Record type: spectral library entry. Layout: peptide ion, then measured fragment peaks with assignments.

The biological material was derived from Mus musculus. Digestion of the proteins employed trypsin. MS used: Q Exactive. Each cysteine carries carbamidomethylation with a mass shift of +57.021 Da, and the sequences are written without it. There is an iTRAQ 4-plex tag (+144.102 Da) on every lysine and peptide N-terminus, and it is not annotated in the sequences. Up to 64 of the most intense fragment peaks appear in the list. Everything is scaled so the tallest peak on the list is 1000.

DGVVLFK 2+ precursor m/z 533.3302
110.071; I=34
120.081; I=61 (imm(F))
133.043; I=31
136.076; I=41
145.108; I=96 (intact tag)
145.113; I=26
147.102; I=24
159.092; I=44
163.118; I=20
175.119; I=48
185.165; I=20 (internal-VL-CO)
188.151; I=136
213.160; I=27 (internal-VL)
216.098; I=20
228.182; I=50
246.193; I=25
256.166; I=71 (internal-GVV)
260.137; I=285 (b1+)
272.124; I=134
288.172; I=24
290.213; I=21
291.215; I=954 (y1+)
301.200; I=20
306.182; I=52
317.158; I=225 (b2+)
369.249; I=22 (internal-GVVL)
370.221; I=71
371.193; I=89
387.230; I=26
388.232; I=651 (a3+)
398.216; I=43 (b3-H2O+)
404.299; I=87
415.225; I=30
416.227; I=929 (b3+)
436.279; I=20
437.282; I=40
438.284; I=1000 (y2+)
460.216; I=52
484.277; I=24
487.300; I=98 (a4+)
497.285; I=29 (b4-H2O+)
501.352; I=112
514.298; I=20
515.295; I=620 (b4+)
515.332; I=80
524.326; I=50 (precursor-H2O++)
550.367; I=36
551.368; I=770 (y3+)
579.291; I=70
600.384; I=40 (a5+)
607.286; I=129
628.380; I=241 (b5+)
649.436; I=31
650.437; I=607 (y4+)
720.370; I=36
747.452; I=21 (a6+)
749.505; I=66 (y5+)
775.448; I=37 (b6+)
789.391; I=24
793.459; I=32
806.527; I=339 (y6+)
903.545; I=32
920.562; I=26
921.554; I=583
Confidence in the match: very high, 99%

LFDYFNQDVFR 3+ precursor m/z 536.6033
102.055; I=25
110.071; I=23
120.081; I=874 (imm(F))
136.076; I=258 (imm(Y))
145.108; I=78 (intact tag)
147.066; I=30
149.045; I=130
158.092; I=58 (y1-NH3+)
159.091; I=26
175.119; I=246 (y1+)
179.048; I=77
190.097; I=43
201.087; I=29
219.149; I=25
221.084; I=51
223.063; I=35
226.081; I=33
230.197; I=32 (a1+)
243.109; I=27 (internal-NQ)
246.098; I=28
258.193; I=100 (b1+)
262.118; I=22 (internal-FN)
280.095; I=60
281.051; I=378
291.215; I=170
299.061; I=300
305.160; I=107 (y2-NH3+)
322.187; I=192 (y2+)
323.669; I=26 (y5-H2O++)
324.082; I=28
326.966; I=29
341.017; I=42
341.182; I=35
344.976; I=51
345.122; I=36
358.135; I=23 (internal-NQD)
359.028; I=53
372.177; I=30
405.262; I=60 (b2+)
415.036; I=192
421.255; I=307 (y3+)
422.288; I=28
428.299; I=21
471.151; I=20
499.336; I=57
518.286; I=22
519.291; I=49
520.288; I=1000 (b3+)
612.419; I=50
632.408; I=26
647.315; I=76 (y5-NH3+)
655.357; I=128 (a4+)
664.342; I=129 (y5+)
683.352; I=285 (b4+)
741.462; I=100
743.346; I=24
744.331; I=91
761.359; I=111 (y6-NH3+)
778.384; I=155 (y6+)
789.353; I=25
802.427; I=26 (a5+)
830.419; I=37 (b5+)
891.399; I=35
908.425; I=21 (y7-NH3+)
Confidence in the match: very high, 99%

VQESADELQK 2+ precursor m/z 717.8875
145.109; I=640 (intact tag)
158.092; I=58
175.119; I=257
188.150; I=57
216.182; I=186 (a1+)
228.182; I=108
232.141; I=65
244.177; I=221 (b1+)
245.077; I=55 (internal-DE)
258.108; I=49 (internal-QE)
258.192; I=52
259.153; I=63
260.135; I=119
291.215; I=1000 (y1+)
300.203; I=45
303.179; I=118
315.215; I=109
344.241; I=43 (a2+)
372.236; I=156 (b2+)
388.268; I=132
390.283; I=56
400.304; I=216
401.263; I=114 (y2-H2O+)
402.246; I=244 (y2-NH3+)
404.298; I=133
414.209; I=47
416.263; I=114
419.274; I=223 (y2+)
428.298; I=208
446.311; I=78
461.320; I=357
473.285; I=71 (a3+)
499.300; I=72
501.280; I=201 (b3+)
514.178; I=62
517.310; I=168
532.358; I=213 (y3+)
570.300; I=58 (b4-H2O+)
574.404; I=68
588.312; I=115 (b4+)
597.392; I=139
643.388; I=84 (y4-H2O+)
646.351; I=64
661.400; I=264 (y4+)
685.322; I=111
774.377; I=197 (b6+)
776.427; I=109 (y5+)
793.374; I=51
847.464; I=99 (y6+)
903.418; I=155 (b7+)
934.495; I=203 (y7+)
949.451; I=103
955.425; I=43
956.434; I=54
1027.468; I=68
1045.528; I=59 (y8-H2O+)
1063.542; I=95 (y8+)
1110.507; I=107
1173.582; I=50 (y9-H2O+)
1174.571; I=115 (y9-NH3+)
1191.597; I=113 (y9+)
1225.530; I=146
1290.667; I=171
1291.640; I=81
Confidence in the match: very high, 99%